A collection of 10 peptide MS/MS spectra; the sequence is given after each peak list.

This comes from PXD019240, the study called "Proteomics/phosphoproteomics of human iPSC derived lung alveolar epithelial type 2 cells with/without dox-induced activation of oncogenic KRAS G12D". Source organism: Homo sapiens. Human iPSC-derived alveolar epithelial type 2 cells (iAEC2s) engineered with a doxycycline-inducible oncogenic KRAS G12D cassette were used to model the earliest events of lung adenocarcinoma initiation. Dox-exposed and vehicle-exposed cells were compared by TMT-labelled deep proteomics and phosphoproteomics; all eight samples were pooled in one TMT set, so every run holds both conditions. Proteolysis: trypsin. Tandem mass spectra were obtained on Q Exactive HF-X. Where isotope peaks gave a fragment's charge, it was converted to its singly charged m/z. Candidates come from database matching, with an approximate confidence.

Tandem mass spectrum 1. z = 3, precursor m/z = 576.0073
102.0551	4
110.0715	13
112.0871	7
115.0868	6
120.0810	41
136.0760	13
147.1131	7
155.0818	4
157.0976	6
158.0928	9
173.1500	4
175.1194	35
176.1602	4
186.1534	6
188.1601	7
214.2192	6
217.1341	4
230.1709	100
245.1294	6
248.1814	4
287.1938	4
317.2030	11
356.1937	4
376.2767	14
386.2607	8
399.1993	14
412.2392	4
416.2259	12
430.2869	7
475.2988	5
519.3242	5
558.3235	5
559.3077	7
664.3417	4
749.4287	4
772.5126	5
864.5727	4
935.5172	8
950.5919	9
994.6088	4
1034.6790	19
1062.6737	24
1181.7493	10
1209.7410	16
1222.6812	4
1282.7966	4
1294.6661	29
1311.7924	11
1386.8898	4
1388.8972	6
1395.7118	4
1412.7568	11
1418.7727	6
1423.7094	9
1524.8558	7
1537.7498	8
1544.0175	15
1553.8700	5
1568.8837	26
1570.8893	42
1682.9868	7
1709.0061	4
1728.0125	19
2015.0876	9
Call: (tmt)-GTK(tmt)FGLFTPGSR [0.99]
PTMs: a TMT 6/10/11-plex tag on the N-terminus and a TMT 6/10/11-plex tag on K3
Cleavages seen: 6 of 11
Fragment annotation:
- immonium R-NH3, 112.0871
- immonium F, 120.0810
- y1-NH3+, 158.0928
- y1+, 175.1194
- cleaved tag, 230.1709
- b1+, 287.1938
- y4-NH3+, 399.1993
- y4+, 416.2259
- b5++, 475.2988
- y6+, 664.3417
- a6+, 1034.6790
- b6+, 1062.6737
- a7+, 1181.7493
- b7+, 1209.7410

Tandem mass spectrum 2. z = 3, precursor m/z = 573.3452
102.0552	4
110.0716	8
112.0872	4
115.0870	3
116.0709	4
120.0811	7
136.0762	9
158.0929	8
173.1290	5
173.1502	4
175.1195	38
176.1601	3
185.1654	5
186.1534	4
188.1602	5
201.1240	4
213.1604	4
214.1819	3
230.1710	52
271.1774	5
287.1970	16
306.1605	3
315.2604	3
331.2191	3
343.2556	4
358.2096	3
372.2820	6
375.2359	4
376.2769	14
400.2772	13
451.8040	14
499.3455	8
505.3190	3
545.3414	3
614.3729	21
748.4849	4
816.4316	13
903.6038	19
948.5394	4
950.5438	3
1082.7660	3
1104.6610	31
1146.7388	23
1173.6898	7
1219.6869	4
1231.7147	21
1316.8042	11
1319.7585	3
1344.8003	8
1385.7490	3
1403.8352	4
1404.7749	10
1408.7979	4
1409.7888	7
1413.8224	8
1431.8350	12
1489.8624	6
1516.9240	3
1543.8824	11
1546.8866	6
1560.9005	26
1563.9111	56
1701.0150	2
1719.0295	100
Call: (tmt)-GLVDSDK(tmt)GISLR [0.99]
PTMs: a TMT 6/10/11-plex tag on the N-terminus and a TMT 6/10/11-plex tag on K7
Cleavages seen: 8 of 11
Fragment annotation:
- immonium R-NH3, 112.0872
- y1-NH3+, 158.0929
- y1+, 175.1195
- cleaved tag, 230.1710
- y2-NH3+, 271.1774
- y3-NH3+, 358.2096
- a2+, 372.2820
- y3+, 375.2359
- b2+, 400.2772
- y6++, 451.8040
- b3+, 499.3455
- y5+, 545.3414
- b4+, 614.3729
- b6+, 816.4316
- y8+, 1104.6610
- b7+, 1173.6898
- y9+, 1219.6869
- y11+, 1431.8350

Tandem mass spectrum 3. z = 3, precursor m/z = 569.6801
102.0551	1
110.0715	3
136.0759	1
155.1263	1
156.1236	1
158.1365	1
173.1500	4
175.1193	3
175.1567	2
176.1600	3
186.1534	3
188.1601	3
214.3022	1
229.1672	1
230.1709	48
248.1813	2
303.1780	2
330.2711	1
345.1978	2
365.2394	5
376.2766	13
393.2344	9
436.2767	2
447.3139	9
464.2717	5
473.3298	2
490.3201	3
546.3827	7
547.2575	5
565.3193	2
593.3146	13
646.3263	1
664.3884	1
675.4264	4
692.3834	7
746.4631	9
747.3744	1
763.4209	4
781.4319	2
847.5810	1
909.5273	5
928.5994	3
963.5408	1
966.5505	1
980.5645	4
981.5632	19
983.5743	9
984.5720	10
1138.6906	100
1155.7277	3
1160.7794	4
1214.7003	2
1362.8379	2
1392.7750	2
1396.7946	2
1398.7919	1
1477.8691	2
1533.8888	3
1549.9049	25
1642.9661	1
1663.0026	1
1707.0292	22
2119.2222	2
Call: (tmt)-DSDVTLK(tmt)NK(tmt) [0.90]
PTMs: a TMT 6/10/11-plex tag on the N-terminus, a TMT 6/10/11-plex tag on K7 and a TMT 6/10/11-plex tag on K9
Cleavages seen: 7 of 8
Fragment annotation:
- cleaved tag, 230.1709
- b1+, 345.1978
- y1+, 376.2766
- y2+, 490.3201
- b3+, 547.2575
- b4+, 646.3263
- b5+, 747.3744
- y3+, 847.5810
- y6+, 1160.7794
- y8+, 1362.8379
- precursor+, 1707.0292

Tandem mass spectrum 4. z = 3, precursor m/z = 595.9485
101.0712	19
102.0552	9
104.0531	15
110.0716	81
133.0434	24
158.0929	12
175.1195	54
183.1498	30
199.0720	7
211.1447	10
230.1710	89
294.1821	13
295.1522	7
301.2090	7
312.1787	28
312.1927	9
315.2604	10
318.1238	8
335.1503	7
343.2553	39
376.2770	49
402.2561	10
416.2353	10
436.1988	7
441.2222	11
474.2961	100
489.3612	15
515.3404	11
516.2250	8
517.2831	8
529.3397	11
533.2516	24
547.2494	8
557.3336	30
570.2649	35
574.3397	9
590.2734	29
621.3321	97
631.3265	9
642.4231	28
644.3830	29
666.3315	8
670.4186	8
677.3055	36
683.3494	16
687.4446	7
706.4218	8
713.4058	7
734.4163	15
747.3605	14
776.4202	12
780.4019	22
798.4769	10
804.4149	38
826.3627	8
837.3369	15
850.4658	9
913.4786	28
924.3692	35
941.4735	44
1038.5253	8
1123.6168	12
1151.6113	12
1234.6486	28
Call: (tmt)-LMM(ox)LQSC(cam)SGPTC(cam)R [0.99]
PTMs: a TMT 6/10/11-plex tag on the N-terminus, oxidation on M3, carbamidomethylation on C7 and carbamidomethylation on C12
Cleavages seen: 12 of 12
Fragment annotation:
- immonium Q, 101.0712
- immonium M, 104.0531
- immonium C(cam), 133.0434
- y1-NH3+, 158.0929
- y1+, 175.1195
- cleaved tag, 230.1710
- a1+, 315.2604
- y2-NH3+, 318.1238
- y2+, 335.1503
- b1+, 343.2553
- y3+, 436.1988
- b2+, 474.2961
- y4-NH3+, 516.2250
- y4+, 533.2516
- b3-CH4SO+, 557.3336
- y5+, 590.2734
- b3+, 621.3321
- b4-CH4SO+, 670.4186
- y6+, 677.3055
- a4+, 706.4218
- b4+, 734.4163
- b5-CH4SO+, 798.4769
- y7+, 837.3369
- y8+, 924.3692

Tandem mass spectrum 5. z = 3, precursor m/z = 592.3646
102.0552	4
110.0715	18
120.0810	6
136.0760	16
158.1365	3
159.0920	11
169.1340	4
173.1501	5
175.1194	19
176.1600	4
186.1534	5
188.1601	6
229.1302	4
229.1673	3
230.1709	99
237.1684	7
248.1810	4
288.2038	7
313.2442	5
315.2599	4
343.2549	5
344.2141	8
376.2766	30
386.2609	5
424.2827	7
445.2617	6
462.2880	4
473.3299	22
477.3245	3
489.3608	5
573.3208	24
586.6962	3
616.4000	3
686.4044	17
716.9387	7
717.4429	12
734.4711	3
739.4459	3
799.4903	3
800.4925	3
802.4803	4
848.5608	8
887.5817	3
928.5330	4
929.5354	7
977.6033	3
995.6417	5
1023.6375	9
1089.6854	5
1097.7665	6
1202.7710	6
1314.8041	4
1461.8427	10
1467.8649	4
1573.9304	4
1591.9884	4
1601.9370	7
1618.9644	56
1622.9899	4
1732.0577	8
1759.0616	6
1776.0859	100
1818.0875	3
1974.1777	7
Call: (tmt)-NTQLLELTTK(tmt)R [0.99]
PTMs: a TMT 6/10/11-plex tag on the N-terminus and a TMT 6/10/11-plex tag on K10
Cleavages seen: 8 of 10
Fragment annotation:
- immonium E, 102.0552
- y1+, 175.1194
- cleaved tag, 230.1709
- b1+, 344.2141
- y5++, 424.2827
- b2+, 445.2617
- b3+, 573.3208
- precursor-NH3+++, 586.6962
- y3-NH3+, 616.4000
- b4+, 686.4044
- y4-NH3+, 717.4429
- y4+, 734.4711
- b5+, 799.4903
- b5+ iso1, 800.4925
- b6+, 928.5330
- y7+, 1089.6854
- y8+, 1202.7710

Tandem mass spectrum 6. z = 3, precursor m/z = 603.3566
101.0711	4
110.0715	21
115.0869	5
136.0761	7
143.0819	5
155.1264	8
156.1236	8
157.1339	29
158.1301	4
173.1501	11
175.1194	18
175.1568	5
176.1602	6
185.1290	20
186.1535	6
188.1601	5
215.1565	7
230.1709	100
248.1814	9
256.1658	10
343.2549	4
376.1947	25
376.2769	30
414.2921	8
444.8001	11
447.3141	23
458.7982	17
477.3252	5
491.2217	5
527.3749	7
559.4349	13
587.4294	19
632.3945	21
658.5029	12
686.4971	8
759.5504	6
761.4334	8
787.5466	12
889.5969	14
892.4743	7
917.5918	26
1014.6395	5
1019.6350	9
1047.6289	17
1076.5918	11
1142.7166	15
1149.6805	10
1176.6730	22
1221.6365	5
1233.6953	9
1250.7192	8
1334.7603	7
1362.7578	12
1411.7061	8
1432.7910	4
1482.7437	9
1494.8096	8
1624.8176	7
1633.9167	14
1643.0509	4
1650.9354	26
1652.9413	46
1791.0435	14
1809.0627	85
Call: (tmt)-K(tmt)VTEMEGQAK(tmt) [0.99]
PTMs: a TMT 6/10/11-plex tag on the N-terminus, a TMT 6/10/11-plex tag on K1 and a TMT 6/10/11-plex tag on K10
Cleavages seen: 9 of 9
Fragment annotation:
- immonium Q, 101.0711
- cleaved tag, 230.1709
- y1+, 376.2769
- y2+, 447.3141
- b4++, 458.7982
- a1+, 559.4349
- b1+, 587.4294
- y4+, 632.3945
- a2+, 658.5029
- b2+, 686.4971
- a3+, 759.5504
- y5+, 761.4334
- b3+, 787.5466
- y6+, 892.4743
- a5+, 1019.6350
- b5+, 1047.6289
- b6+, 1176.6730
- y9+, 1221.6365
- b7+, 1233.6953
- b9+, 1432.7910

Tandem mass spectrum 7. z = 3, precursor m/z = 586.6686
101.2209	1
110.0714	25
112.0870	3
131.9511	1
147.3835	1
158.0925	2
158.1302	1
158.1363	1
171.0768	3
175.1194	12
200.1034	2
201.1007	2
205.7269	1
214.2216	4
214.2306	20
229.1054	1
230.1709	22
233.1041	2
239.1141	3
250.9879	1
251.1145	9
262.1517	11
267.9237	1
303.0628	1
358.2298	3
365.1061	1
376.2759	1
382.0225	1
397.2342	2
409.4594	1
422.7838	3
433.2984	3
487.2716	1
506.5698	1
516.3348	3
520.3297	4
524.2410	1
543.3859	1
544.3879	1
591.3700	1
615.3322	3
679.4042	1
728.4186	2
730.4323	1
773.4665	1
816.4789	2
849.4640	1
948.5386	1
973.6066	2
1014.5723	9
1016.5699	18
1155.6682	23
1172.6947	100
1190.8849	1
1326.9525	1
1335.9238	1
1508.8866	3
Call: (ac)-AHTTK(tmt)VNGSASGK(tmt) [0.90]
PTMs: acetylation on the N-terminus, a TMT 6/10/11-plex tag on K5 and a TMT 6/10/11-plex tag on K13
Cleavages seen: 7 of 12
Fragment annotation:
- immonium H, 110.0714
- cleaved tag, 230.1709
- b2-H2O+, 233.1041
- b2+, 251.1145
- y1+, 376.2759
- y2+, 433.2984
- y3+, 520.3297
- y4+, 591.3700
- y7+, 849.4640
- y8+, 948.5386

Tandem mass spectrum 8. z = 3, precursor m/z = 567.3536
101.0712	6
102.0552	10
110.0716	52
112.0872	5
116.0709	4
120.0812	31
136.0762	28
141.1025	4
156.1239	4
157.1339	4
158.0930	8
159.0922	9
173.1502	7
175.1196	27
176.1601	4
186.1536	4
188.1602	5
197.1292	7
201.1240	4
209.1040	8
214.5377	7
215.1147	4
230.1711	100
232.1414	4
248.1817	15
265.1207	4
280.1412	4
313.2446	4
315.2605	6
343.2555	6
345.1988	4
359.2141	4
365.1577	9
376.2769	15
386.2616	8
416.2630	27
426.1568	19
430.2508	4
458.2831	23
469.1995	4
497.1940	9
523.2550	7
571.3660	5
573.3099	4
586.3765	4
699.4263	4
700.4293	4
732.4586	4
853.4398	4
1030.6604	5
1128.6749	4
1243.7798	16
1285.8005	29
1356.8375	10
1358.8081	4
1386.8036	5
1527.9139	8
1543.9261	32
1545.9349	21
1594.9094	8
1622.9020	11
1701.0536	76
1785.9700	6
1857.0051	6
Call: (tmt)-IDIQIK(tmt)DAIGR [0.90]
PTMs: a TMT 6/10/11-plex tag on the N-terminus and a TMT 6/10/11-plex tag on K6
Cleavages seen: 7 of 10
Fragment annotation:
- immonium Q, 101.0712
- immonium R-NH3, 112.0872
- y1-NH3+, 158.0930
- y1+, 175.1196
- y2-NH3+, 215.1147
- cleaved tag, 230.1711
- y2+, 232.1414
- a1+, 315.2605
- b1+, 343.2555
- y4+, 416.2630
- b2+, 458.2831
- b3+, 571.3660
- b4+, 699.4263

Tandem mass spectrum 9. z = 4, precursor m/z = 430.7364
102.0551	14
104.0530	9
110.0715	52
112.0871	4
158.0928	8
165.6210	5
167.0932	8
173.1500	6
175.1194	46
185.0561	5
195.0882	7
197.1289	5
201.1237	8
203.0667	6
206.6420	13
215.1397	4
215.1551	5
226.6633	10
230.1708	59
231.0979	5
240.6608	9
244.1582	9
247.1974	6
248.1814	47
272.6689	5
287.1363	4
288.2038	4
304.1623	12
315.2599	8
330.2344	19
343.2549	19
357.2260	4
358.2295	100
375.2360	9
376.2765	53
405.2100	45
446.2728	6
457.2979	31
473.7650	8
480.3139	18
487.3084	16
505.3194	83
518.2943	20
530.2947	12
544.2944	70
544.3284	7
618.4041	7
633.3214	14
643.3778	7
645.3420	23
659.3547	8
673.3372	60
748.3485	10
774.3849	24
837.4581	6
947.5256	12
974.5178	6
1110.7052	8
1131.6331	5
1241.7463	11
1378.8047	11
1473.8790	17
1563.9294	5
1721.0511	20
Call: (tmt)-WNIHGHVSNASIR [0.90]
PTMs: a TMT 6/10/11-plex tag on the N-terminus
Cleavages seen: 8 of 12
Fragment annotation:
- immonium H, 110.0715
- immonium R-NH3, 112.0871
- y1-NH3+, 158.0928
- y1+, 175.1194
- cleaved tag, 230.1708
- y2+, 288.2038
- y3-H2O+, 357.2260
- y3+, 375.2360
- y4+, 446.2728
- b2+, 530.2947
- b3+, 643.3778
- b5+, 837.4581
- b6+, 974.5178

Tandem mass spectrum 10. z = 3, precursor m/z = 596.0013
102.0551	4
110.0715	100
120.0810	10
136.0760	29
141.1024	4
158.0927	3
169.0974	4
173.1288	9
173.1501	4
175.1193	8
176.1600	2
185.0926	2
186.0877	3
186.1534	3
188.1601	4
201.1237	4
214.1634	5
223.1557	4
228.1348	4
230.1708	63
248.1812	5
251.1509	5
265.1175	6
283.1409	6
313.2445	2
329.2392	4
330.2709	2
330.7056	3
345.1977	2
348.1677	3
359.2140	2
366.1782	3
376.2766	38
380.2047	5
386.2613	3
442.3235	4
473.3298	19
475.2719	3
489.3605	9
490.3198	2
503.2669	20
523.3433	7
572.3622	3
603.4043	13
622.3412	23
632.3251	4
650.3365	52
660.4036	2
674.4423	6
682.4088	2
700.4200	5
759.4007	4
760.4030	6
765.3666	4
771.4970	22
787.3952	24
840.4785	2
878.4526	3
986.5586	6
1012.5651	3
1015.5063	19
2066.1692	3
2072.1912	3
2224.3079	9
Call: (tmt)-EGSFHLDPANLK(tmt) [0.99]
PTMs: a TMT 6/10/11-plex tag on the N-terminus and a TMT 6/10/11-plex tag on K12
Cleavages seen: 9 of 11
Fragment annotation:
- immonium E, 102.0551
- immonium H, 110.0715
- immonium F, 120.0810
- internal PA-CO, 141.1024
- internal AN-CO, 158.0927
- internal PA, 169.0974
- internal AN, 186.0877
- internal HL-CO, 223.1557
- internal NL, 228.1348
- cleaved tag, 230.1708
- internal HL, 251.1509
- internal PAN, 283.1409
- b1+, 359.2140
- internal HLD, 366.1782
- y1+, 376.2766
- a3+, 475.2719
- y2+, 489.3605
- b3+, 503.2669
- y3+, 603.4043
- a4+, 622.3412
- b4-H2O+, 632.3251
- b4+, 650.3365
- y4+, 674.4423
- a5+, 759.4007
- y5+, 771.4970
- b5+, 787.3952
- b7+, 1015.5063